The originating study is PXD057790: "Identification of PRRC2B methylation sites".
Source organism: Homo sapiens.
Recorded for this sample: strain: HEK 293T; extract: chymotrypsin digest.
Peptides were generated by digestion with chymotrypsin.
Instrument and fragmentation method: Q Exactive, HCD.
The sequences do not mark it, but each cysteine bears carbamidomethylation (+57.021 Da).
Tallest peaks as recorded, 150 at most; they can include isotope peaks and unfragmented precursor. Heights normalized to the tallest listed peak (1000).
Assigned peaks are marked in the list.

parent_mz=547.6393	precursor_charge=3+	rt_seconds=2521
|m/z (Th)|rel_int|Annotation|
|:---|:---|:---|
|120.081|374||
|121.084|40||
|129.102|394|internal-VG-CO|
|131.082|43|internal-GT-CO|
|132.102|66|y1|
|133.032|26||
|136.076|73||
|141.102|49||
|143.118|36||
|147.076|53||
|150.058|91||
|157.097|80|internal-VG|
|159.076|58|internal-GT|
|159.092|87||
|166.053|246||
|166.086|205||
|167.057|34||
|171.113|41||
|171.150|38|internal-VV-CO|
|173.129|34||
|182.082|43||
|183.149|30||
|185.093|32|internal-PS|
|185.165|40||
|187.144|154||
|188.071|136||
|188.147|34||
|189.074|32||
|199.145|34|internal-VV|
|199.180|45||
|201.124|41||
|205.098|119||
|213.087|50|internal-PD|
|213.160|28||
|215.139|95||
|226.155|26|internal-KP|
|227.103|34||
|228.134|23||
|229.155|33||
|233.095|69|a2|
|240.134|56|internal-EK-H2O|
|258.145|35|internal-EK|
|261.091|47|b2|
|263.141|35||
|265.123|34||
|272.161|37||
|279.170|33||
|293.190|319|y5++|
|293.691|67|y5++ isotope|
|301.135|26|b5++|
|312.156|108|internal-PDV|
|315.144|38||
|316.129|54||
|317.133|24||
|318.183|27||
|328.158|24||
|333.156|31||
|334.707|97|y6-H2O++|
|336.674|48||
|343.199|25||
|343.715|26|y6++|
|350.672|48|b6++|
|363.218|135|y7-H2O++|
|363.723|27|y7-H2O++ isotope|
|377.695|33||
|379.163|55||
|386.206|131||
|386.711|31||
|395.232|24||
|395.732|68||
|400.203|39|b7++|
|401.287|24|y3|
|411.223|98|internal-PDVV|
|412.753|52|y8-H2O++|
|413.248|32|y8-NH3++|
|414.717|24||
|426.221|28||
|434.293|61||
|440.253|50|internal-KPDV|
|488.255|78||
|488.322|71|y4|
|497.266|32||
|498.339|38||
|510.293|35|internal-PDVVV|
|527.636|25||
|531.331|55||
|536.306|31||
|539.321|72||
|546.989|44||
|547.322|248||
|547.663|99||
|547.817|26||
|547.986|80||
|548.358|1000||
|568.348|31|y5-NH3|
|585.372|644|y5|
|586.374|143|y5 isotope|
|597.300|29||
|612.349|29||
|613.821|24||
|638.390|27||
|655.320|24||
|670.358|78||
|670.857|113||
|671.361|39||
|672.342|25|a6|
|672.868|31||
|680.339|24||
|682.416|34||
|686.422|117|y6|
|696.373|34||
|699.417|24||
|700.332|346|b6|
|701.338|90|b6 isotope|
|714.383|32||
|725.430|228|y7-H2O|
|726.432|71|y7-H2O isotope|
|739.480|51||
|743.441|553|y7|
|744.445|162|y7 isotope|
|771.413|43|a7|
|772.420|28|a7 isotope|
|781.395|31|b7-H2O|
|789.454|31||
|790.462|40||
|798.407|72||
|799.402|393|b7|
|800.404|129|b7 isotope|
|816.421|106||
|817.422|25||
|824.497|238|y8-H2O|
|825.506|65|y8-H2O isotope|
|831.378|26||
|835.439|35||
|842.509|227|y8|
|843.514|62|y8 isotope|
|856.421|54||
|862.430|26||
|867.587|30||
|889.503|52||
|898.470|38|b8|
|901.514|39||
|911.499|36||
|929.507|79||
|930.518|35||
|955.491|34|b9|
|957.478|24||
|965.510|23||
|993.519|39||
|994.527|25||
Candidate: MEKPDVVVGTPSRIL - confident, 99%
Chemical formula: C72H125N19O22S; Theoretical neutral mass: 1639.8967 Da; Matched intensity: 48%; Bond coverage: 10 of 14; Species: Homo sapiens; Neutral mass: 1639.896 Da; Residues the ladder does not order: M1-E2, K3-D5, R13-I14